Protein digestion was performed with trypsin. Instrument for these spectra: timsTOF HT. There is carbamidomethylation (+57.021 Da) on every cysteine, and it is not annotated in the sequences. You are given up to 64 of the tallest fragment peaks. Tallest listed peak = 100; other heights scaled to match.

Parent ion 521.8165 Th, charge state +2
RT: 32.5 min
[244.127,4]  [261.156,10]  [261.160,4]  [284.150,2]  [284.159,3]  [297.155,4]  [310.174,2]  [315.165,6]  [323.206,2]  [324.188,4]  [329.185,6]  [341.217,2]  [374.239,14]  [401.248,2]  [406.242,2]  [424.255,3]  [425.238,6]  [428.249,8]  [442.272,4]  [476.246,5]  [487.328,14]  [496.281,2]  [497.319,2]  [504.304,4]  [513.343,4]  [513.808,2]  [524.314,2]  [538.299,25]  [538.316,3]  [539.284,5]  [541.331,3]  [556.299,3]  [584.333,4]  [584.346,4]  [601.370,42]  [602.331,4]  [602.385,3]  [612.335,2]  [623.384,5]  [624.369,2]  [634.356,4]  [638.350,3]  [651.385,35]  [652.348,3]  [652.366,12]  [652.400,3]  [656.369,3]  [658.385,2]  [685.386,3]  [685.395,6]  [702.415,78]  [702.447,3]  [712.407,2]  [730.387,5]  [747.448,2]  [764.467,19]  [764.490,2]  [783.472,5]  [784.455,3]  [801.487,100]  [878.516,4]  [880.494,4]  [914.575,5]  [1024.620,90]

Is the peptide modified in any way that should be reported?
No, there is none to report.

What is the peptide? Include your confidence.
#1 QIVTNLINK: 0.99

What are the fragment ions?
244.127 is y(2)-17; 261.156 is y(2); 297.155 is int(VTN-18); 315.165 is int(VTN); 323.206 is b(3)-18; 324.188 is b(3)-17; 329.185 is int(TNL); 341.217 is b(3); 374.239 is y(3); 401.248 is y(7)^2; 424.255 is b(4)-18; 425.238 is b(4)-17; 428.249 is int(IVTN); 442.272 is b(4); 487.328 is y(4); 538.299 is b(5)-18; 539.284 is b(5)-17; 556.299 is b(5); 584.346 is y(5)-17; 601.370 is y(5); 651.385 is b(6)-18; 652.366 is b(6)-17; 685.386 is y(6)-17; 702.415 is y(6); 764.467 is b(7)-18; 783.472 is y(7)-18; 784.455 is y(7)-17; 801.487 is y(7); 878.516 is b(8)-18; 914.575 is y(8)

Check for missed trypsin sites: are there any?
No missed cleavages.